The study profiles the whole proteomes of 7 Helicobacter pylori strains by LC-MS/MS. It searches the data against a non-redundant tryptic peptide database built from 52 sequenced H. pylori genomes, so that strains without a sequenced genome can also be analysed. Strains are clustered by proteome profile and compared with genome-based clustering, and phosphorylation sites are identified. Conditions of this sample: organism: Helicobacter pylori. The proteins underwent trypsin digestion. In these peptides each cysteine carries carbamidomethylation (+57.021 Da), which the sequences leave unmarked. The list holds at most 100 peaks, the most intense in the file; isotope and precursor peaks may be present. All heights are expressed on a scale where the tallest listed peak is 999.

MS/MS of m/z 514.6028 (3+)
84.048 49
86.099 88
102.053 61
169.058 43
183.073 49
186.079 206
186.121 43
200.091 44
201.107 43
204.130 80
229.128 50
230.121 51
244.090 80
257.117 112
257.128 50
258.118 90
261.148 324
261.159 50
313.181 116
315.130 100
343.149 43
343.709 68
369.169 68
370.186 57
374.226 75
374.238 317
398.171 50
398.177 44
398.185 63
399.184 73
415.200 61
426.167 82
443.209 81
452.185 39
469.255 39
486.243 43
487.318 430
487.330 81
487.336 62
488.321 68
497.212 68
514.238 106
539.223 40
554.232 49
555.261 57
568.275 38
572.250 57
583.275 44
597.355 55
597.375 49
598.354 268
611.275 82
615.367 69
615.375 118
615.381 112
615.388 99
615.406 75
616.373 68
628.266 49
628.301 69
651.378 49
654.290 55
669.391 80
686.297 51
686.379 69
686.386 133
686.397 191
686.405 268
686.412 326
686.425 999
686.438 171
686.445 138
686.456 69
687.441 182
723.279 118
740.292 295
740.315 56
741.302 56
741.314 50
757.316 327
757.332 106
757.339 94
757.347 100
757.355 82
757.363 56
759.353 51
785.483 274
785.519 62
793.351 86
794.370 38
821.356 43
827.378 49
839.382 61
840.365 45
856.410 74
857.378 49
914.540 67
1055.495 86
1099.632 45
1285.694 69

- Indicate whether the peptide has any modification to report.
  No, none to report.

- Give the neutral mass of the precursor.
  Taking the proton mass 1.00728 off the m/z and then multiplying by 3 gives 1540.787 Da.

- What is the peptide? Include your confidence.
  ANAWANEVAQILGGK (confidence 99%)

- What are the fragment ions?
  686.43 y7, 374.24 y4, 740.29 b7-NH3, 785.48 y8, 598.35 y6-NH3, 615.38 y6, 757.33 b7, 315.13 internal ANE, 86.10 imm. L/I, 1055.50 b10, 443.21 b4, 487.33 y5, 204.13 y2, 669.39 y7-NH3, 856.41 b8, 1285.69 y12, 343.71 y7 2+, 497.21 b5-NH3, 914.54 y9, 839.38 b8-NH3, 741.30 b7-NH3 M+1, 261.16 y3, 229.13 a3, 257.13 b3, 1099.63 y11, 169.06 b2-NH3

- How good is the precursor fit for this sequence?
  Error in ppm: -8.6 (calculated m/z 514.6072).

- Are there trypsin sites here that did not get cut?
  None present.

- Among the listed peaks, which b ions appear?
  b3, b4, b7, b8 and b10.